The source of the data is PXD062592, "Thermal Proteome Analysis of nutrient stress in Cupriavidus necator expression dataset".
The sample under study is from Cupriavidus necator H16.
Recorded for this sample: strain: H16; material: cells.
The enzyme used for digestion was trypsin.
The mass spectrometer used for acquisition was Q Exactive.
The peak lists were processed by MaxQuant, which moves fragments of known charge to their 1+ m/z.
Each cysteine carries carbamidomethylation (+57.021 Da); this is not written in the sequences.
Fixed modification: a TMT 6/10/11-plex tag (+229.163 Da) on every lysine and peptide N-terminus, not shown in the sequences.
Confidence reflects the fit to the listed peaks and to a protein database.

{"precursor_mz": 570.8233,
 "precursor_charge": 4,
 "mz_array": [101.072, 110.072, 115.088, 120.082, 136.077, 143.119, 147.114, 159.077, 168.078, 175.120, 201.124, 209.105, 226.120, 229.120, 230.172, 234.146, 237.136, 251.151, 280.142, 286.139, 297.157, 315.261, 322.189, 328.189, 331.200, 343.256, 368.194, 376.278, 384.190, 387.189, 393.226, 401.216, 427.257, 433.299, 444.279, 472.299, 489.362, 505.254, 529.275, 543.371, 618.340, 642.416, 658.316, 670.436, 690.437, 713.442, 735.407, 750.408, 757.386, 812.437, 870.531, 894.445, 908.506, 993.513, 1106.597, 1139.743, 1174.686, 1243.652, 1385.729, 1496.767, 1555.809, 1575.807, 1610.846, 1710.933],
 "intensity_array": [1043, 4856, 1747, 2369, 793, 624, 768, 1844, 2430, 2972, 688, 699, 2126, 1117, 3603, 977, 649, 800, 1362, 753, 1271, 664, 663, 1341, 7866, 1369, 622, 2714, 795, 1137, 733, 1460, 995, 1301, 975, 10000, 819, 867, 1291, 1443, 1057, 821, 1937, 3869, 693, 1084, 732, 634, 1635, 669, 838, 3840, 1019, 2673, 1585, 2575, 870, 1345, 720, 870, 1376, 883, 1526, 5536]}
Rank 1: LEVVPQAAHLVHVEQPER
Est. probability: 0.99
Not ruled out: n/a
Modifications: only the fixed ones
Matched intensity: 59%
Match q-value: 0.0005
Taxon: Cupriavidus necator
Stretches of unproven order: P5-Q6, P16-E17
Matched peaks: b2 = 472.299, imm(H) = 110.072, b4 = 670.436, y7 = 894.445, intact tag = 230.172, y1 = 175.120, y8 = 993.513, PQ internal = 226.120, y5 = 658.316, y6 = 757.386, y9 = 1106.597, y14 = 1610.846, y3 = 401.216, a3 = 543.371, b1 = 343.256, AAH internal = 280.142, y10 = 1243.652, EVV internal = 328.189, y4 = 529.275, PQA internal = 297.157, EV internal = 229.120, PQAAHL internal = 618.340, imm(Q) = 101.072, b9 = 1174.686, y13-NH3 = 1496.767, PQAAH internal = 505.254, HL internal = 251.151, y3-NH3 = 384.190, AAHL internal = 393.226, y12 = 1385.729, AH internal = 209.105, EV-CO internal = 201.124, a1 = 315.261, AHL internal = 322.189, VH internal = 237.136, PQAA internal = 368.194